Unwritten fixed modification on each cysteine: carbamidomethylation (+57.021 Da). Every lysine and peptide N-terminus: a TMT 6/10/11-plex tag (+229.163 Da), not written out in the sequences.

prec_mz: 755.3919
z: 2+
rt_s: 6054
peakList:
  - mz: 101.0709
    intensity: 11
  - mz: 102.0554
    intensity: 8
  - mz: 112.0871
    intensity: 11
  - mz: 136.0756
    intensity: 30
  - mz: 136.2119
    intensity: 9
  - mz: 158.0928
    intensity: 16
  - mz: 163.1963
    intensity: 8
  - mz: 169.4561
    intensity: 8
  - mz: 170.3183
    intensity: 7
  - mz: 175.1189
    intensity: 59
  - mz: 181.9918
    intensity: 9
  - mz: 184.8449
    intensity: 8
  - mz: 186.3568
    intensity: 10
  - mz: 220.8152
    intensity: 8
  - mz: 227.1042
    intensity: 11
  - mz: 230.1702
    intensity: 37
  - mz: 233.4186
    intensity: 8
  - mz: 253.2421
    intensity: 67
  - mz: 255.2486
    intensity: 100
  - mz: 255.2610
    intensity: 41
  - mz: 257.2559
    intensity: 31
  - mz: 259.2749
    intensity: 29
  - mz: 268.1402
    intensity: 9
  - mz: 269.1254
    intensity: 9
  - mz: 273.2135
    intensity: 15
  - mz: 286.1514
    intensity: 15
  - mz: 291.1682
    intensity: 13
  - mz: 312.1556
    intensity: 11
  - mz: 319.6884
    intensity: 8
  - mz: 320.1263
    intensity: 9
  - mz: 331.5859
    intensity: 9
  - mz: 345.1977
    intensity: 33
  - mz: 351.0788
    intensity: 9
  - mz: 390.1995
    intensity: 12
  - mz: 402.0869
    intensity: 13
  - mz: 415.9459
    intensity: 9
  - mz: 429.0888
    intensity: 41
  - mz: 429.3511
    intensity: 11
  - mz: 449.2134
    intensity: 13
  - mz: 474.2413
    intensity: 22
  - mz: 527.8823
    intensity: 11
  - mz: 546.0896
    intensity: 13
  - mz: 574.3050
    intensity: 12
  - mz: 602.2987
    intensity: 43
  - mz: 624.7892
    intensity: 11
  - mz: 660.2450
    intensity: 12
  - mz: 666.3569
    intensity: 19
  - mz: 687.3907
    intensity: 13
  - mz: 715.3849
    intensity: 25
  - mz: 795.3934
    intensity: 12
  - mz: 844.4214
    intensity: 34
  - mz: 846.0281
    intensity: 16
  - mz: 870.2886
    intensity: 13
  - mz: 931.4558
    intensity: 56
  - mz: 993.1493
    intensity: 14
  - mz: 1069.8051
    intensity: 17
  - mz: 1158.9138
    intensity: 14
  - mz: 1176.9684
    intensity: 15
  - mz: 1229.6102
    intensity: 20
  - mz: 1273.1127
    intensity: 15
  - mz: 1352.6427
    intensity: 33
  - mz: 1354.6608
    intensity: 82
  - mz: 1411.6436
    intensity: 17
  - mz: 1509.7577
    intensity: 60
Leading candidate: DEQLESLYQR
Est. probability: 99%
Not ruled out: none
Calculated mass: 1508.7674 Da | Mass error: +1.2 ppm | Explained intensity: 34% | Cleavages seen: 7 of 9 | Taxon: Cyprinodon variegatus | Precursor neutral mass: 1508.769 Da
Fragment annotation:
  175.12 y1
  666.36 y5
  795.39 y6
  345.20 b1
  474.24 b2
  602.30 b3
  715.38 b4
  844.42 b5
  931.46 b6
  158.09 y1-NH3
  286.15 y2-NH3
  449.21 y3-NH3
  574.31 a3
  687.39 a4
  101.07 imm. Q
  102.06 imm. E
  112.09 imm. R-NH3
  136.08 imm. Y
  230.17 whole tag

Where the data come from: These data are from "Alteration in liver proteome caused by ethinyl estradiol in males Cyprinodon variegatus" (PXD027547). The analysed material came from Cyprinodon variegatus. Conditions of this sample: run type: fraction series; material: liver; sex: male; TMT mix: 5 ethinyl estradiol 100 ng/L pools and 5 solvent control (DMSO) pools; time: 7 days exposure. Proteins were proteolysed with trypsin. Data acquired on LTQ Orbitrap Elite.